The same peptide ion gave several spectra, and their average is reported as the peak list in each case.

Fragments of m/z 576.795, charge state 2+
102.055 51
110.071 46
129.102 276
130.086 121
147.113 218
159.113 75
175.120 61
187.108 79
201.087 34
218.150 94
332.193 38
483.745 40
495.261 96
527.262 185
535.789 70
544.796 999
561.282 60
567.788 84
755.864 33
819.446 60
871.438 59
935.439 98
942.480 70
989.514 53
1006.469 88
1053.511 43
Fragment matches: 147.113 -> y1 +K, 218.150 -> y2 +A, 332.193 -> y3 +N, 495.261 -> y4 +Y, 819.446 -> y7 +ARP, 483.745 -> y8^2 +M(ox), 1053.511 -> y9 +S, 527.262 -> y9^2, 187.108 -> b2 +VS, 561.282 -> b5 +M(ox)AR, 935.439 -> b8 +PYN, 1006.469 -> b9 +A, 129.102 -> y1-H2O, 130.086 -> y1-NH3, 989.514 -> y9-CH4SO, 871.438 -> b8-CH4SO, 942.480 -> b9-CH4SO, 159.113 -> a2, 544.796 -> p-CH4SO^2, 567.788 -> p-H2O^2
ID: VSM(ox)ARPYNAK
Probability correct: 0.99
Modified residues: oxidation on M3
Elemental formula: C49H81N15O15S
Calculated mass: 1151.5757 Da
Backbone bonds with an ion: 8 of 9
Order not fixed by the main ion series: A4-R5

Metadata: Biological source: Escherichia coli. Fragmentation type: HCD.